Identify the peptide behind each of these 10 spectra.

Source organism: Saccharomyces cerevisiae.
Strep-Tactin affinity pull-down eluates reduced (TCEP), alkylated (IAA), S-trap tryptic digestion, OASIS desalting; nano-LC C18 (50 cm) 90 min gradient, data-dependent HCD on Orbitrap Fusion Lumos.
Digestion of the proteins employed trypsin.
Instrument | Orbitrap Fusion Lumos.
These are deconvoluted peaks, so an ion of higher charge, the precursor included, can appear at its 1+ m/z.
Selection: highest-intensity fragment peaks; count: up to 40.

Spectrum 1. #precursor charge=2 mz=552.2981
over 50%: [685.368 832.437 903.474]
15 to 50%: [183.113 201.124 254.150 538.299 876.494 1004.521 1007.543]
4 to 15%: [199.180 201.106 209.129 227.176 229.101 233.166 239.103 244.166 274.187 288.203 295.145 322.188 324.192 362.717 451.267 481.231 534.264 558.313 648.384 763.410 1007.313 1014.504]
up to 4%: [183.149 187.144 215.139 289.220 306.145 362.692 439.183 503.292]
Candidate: VTAFFSYLR
Estimated confidence: 0.99
Other possibilities: none close
Marked peaks: b2-H2O (183.113) | b2 (201.124) | a3 (244.166) | b3-H2O (254.150) | y2 (288.203) | internal FF (295.145) | y3 (451.267) | y4 (538.299) | y5 (685.368) | y6 (832.437) | y7 (903.474) | y8 (1004.521)

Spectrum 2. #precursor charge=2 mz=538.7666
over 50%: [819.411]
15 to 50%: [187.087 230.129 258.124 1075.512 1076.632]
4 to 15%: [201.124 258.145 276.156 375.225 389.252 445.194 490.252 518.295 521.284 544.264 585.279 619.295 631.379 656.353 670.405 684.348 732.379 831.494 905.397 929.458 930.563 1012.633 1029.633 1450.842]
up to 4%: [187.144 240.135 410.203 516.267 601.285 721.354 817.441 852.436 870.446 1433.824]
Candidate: AWSLEDVEK
Estimated confidence: 0.99
Other possibilities: none close
Marked peaks: internal SL (201.124) | a2 (230.129) | b2 (258.124) | y2-H2O (258.145) | y2 (276.156) | y3 (375.225) | internal SLED (445.194) | y4 (490.252) | y5-H2O (601.285) | y5 (619.295) | y6 (732.379) | y7 (819.411)

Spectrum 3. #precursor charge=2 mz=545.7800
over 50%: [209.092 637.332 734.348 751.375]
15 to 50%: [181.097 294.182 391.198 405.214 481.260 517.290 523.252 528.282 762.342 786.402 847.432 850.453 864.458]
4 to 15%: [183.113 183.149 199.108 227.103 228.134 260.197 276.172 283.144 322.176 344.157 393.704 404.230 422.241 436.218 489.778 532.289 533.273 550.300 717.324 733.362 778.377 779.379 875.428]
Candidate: EPLNSQQFK
Estimated confidence: 0.99
Other possibilities: none close
Marked peaks: a2 (199.108) | b2-H2O (209.092) | b2 (227.103) | internal LN (228.134) | y2-H2O (276.172) | y2 (294.182) | b3-H2O (322.176) | internal SQQ (344.157) | y3-H2O (404.230) | y3-NH3 (405.214) | y3 (422.241) | b4-H2O (436.218) | y8++ (481.260) | b5-H2O (523.252) | y4-H2O (532.289) | y4-NH3 (533.273) | y4 (550.300) | y5 (637.332) | y6-H2O (733.362) | y6-NH3 (734.348) | y6 (751.375) | y7-NH3 (847.432) | y7 (864.458)

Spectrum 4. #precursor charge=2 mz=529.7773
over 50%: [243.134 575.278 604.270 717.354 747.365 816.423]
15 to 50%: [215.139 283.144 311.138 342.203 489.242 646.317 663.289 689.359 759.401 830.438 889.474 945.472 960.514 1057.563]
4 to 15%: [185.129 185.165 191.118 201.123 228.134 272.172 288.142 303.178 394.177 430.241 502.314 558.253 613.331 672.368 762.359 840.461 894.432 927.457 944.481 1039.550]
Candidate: EVVDIEAQR
Estimated confidence: 0.90
Other possibilities: none close
Marked peaks: a2 (201.123) | y2 (303.178) | y7 (830.438)

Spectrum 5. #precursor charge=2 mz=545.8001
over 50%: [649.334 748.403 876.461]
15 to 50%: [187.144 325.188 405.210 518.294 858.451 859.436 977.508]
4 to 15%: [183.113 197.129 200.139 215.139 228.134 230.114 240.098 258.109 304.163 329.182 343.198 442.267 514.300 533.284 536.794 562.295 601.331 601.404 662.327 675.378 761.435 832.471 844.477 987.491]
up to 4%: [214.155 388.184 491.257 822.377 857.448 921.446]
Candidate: LTQVMITER
Estimated confidence: 0.99
Other possibilities: none close
Marked peaks: a2 (187.144) | b2-H2O (197.129) | internal QV-CO (200.139) | b2 (215.139) | internal QV (228.134) | internal TQ (230.114) | y2 (304.163) | b3-H2O (325.188) | internal TQV (329.182) | b3 (343.198) | y3-NH3 (388.184) | y3 (405.210) | b4 (442.267) | y4 (518.294) | prec-H2O++ (536.794) | y5 (649.334) | y6 (748.403) | y7-H2O (858.451) | y7-NH3 (859.436) | y7 (876.461) | y8 (977.508)

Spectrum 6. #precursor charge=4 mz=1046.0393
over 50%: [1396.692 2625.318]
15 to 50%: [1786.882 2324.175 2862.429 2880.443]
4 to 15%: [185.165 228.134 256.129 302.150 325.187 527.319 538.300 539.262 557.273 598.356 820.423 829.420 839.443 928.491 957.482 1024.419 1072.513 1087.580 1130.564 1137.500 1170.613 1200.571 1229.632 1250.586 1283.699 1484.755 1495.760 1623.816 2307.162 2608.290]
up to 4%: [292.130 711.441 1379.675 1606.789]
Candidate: VLTNVALDNFTLPGTPGFPLNNVYQVPVQDHNSMDLLK
Estimated confidence: 0.90
Other possibilities: none close
Marked peaks: a2 (185.165) | internal LN (228.134) | internal PGT (256.129) | internal YQ (292.130) | internal PGF (302.150) | internal PLN (325.187) | b5 (527.319) | internal PLNNV (538.300) | internal PGTPGF (557.273) | b6 (598.356) | b7 (711.441) | y7 (820.423) | y8 (957.482) | y9 (1072.513) | b10 (1087.580) | b11-H2O (1170.613) | y10 (1200.571) | b12-H2O (1283.699) | y12-NH3 (1379.675) | y12 (1396.692) | y13 (1495.760) | y14-NH3 (1606.789) | y14 (1623.816) | y15 (1786.882) | y20-NH3 (2307.162) | y20 (2324.175) | y23-NH3 (2608.290) | y23 (2625.318) | y26-H2O (2862.429) | y26 (2880.443)

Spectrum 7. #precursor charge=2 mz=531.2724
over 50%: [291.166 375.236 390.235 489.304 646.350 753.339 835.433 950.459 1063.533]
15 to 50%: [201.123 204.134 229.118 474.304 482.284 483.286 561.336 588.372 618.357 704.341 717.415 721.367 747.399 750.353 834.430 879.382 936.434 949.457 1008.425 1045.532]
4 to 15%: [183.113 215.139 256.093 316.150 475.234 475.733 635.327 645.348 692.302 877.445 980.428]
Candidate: LDSTYGHLR
Estimated confidence: 0.90
Other possibilities: none close
Marked peaks: a2 (201.123) | b2 (229.118) | b3 (316.150) | y4 (482.284) | y5 (645.348)

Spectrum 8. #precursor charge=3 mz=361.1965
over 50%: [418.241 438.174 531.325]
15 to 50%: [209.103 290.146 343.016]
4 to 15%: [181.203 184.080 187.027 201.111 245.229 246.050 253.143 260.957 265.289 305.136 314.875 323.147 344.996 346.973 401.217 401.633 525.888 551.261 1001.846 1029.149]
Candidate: HANDIIKDR
Estimated confidence: 0.99
Other possibilities: none close
Marked peaks: y3-NH3++ (201.111) | b2 (209.103) | y2 (290.146) | b3-H2O (305.136) | b3 (323.147) | y3-NH3 (401.217) | y3 (418.241) | b4 (438.174) | y4 (531.325) | b5 (551.261)

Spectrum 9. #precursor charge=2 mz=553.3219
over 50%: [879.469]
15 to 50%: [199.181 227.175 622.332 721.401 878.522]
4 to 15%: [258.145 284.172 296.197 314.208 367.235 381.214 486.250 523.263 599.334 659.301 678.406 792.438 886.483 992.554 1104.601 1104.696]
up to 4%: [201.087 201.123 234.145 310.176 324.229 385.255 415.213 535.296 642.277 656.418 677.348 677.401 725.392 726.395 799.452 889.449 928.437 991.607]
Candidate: LLSAVVNYAR
Estimated confidence: 0.99
Other possibilities: none close
Marked peaks: a2 (199.181) | internal LS (201.123) | b2 (227.175) | internal SAV (258.145) | b3-H2O (296.197) | b3 (314.208) | b4-H2O (367.235) | y4 (523.263) | y5 (622.332) | y6 (721.401) | y7 (792.438) | y8 (879.469) | y9 (992.554)

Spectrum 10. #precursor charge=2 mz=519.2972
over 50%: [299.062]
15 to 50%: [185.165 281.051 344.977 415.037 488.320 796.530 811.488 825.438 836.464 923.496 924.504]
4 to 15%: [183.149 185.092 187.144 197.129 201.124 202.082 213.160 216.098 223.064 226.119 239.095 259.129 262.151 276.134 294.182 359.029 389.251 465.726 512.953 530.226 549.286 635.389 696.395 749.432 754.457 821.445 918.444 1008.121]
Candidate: LSSNFVTIR picked at isotope +1
Estimated confidence: 0.90
Other possibilities: none close
Marked peaks: b2 (201.124) | y3 (389.251) | y4 (488.320) | y5 (635.389) | y6 (749.432) | y7 (836.464) | y8 (923.496) | y8 iso1 (924.504)